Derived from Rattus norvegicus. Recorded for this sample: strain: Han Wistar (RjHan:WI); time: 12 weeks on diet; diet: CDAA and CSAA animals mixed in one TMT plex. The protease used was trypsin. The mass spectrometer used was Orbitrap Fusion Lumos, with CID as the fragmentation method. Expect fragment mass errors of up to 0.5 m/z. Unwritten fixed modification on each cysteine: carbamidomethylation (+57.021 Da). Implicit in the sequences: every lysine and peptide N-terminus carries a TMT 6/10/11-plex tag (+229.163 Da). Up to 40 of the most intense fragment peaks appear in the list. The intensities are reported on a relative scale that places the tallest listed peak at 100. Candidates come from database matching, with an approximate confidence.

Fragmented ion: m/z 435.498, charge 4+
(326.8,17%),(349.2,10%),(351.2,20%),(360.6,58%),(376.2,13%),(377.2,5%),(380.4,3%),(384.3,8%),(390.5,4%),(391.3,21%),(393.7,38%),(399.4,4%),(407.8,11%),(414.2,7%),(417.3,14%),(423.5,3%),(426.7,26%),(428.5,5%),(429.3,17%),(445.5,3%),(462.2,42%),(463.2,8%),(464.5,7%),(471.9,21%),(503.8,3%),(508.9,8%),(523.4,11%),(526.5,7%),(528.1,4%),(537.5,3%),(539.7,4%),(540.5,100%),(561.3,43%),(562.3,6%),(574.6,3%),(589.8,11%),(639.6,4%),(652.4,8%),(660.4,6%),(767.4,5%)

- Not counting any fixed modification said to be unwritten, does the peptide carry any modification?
  No modification to report.

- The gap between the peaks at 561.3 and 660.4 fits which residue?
  Observed difference: 99.1. Matching residue: valine (V). Residue mass: 99.1.

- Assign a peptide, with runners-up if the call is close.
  {"RLAEDGAHVVISSR": 0.99}

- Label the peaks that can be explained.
  349.2: y3 +SSR, 462.2: y4 +I, 561.3: y5 +V, 660.4: y6 +V, 399.4: y7++ +H, 407.8: b5++, 471.9: b7++ +GA, 540.5: b8++ +H, 360.6: b8+++, 589.8: b9++ +V, 393.7: b9+++, 639.6: b10++ +V, 562.3: y5 13C

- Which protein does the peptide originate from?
  Dehydrogenase/reductase SDR family member 4 (Dhrs4, Q8VID1), residues 52 to 65.

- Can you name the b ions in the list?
  b5, b7, b8, b9 and b10.